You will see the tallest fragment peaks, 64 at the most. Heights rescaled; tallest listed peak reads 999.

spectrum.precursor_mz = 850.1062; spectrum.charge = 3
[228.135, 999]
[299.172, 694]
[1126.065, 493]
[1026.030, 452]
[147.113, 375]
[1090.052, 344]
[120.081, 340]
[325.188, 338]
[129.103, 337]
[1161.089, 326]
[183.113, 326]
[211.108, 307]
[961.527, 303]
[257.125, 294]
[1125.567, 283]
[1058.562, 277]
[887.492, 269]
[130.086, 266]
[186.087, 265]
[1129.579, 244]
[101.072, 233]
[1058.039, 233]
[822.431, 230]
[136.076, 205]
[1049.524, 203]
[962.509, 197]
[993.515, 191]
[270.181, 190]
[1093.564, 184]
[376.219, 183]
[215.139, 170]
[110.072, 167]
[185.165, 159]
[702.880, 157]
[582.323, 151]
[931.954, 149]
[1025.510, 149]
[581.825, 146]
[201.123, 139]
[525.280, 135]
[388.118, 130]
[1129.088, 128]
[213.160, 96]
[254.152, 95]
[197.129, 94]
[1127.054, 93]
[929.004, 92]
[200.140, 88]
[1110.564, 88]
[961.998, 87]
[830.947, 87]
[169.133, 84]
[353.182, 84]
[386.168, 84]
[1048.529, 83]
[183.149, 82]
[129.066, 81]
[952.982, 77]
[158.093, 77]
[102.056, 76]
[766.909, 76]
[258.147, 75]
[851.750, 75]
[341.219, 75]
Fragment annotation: 147.11 y1+ +K, 376.22 y3+ +TQ, 525.28 y9++, 581.83 y10++ +L, 702.88 y12++ +EL, 766.91 y13++ +Q, 830.95 y14++ +Q, 887.49 y15++ +L, 1025.51 y17++ +EM(ox), 1090.05 y18++ +E, 1125.57 y19++ +A, 1161.09 y20++ +A, 228.14 b2+ +LN, 299.17 b3+ +A, 129.10 y1-H2O+, 130.09 y1-NH3+, 258.15 y2-NH3+, 822.43 y14-NH3++, 1093.56 y19-CH4SO++, 1129.09 y20-CH4SO++, 211.11 b2-NH3+, 353.18 b4-NH3+, 200.14 a2+, 158.09 int. NA-CO, 183.11 int. LS-H2O, 186.09 int. NA, 201.12 int. LS, 257.13 int. QQ, 386.17 int. QQE, 101.07 imm Q, 102.06 imm E, 582.32 y10++ M+1, 1126.07 y19++ M+1
Putative IDs:
#1 LNAAEEM(ox)LQQELLSRTSLETQK (99%)
Modified residues: oxidation on M7
Chemical formula: C106H182N30O40S
Theoretical neutral mass: 2547.2850 Da
Bond coverage: 12 of 21
From protein: Liprin-beta-2 (PPFIBP2, Q8ND30)
Residues: 153-174
Organism: Homo sapiens
Precursor neutral mass: 2547.297 Da
Order not fixed by the main ion series: L1-N2, E6-M7, E11-L12, S14-E19, T20-Q21

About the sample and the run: Taxonomy: Homo sapiens. The sample: method: Q Exactive, LC-MS/MS. Digestion enzyme: trypsin. Dissociation method: HCD.